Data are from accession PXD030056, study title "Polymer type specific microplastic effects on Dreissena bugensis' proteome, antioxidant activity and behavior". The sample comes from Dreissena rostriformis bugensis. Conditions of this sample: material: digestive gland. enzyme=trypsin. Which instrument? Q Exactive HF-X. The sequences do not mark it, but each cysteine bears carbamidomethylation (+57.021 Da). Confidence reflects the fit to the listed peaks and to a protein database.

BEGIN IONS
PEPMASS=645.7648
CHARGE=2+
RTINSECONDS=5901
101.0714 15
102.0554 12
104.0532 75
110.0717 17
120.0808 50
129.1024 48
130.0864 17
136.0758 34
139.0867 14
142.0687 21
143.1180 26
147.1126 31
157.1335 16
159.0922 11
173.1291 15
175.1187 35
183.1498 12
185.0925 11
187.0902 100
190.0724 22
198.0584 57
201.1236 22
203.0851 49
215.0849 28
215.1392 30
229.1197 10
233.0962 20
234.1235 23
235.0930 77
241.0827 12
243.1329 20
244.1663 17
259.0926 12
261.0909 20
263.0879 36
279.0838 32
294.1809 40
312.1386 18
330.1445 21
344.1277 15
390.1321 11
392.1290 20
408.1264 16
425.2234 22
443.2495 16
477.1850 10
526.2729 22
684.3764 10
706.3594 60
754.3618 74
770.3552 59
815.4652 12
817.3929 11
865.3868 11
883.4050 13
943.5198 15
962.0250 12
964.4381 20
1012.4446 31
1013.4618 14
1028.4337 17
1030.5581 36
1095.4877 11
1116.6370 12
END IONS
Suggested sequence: M[+15.9949]MEEPMTMFK (0.75); MM[+15.9949]EEPMTMFK (0.25)
Same sequence; the site is what is uncertain.
From protein: Uncharacterized protein (DPMN_097920, A0A9D4LBC7)
Neutral mass: 1289.515 Da
Peak labels, assuming the first: 147.11 -> y1, 294.18 -> y2, 425.22 -> y3, 526.27 -> y4, 754.36 -> y6, 883.41 -> y7, 1012.44 -> y8, 279.08 -> b2, 408.13 -> b3, 129.10 -> y1-H2O, 130.09 -> y1-NH3, 865.39 -> y7-H2O, 215.08 -> b2-CH4SO, 344.13 -> b3-CH4SO, 390.13 -> int. MEE, 102.06 -> immonium E, 104.05 -> immonium M, 120.08 -> immonium F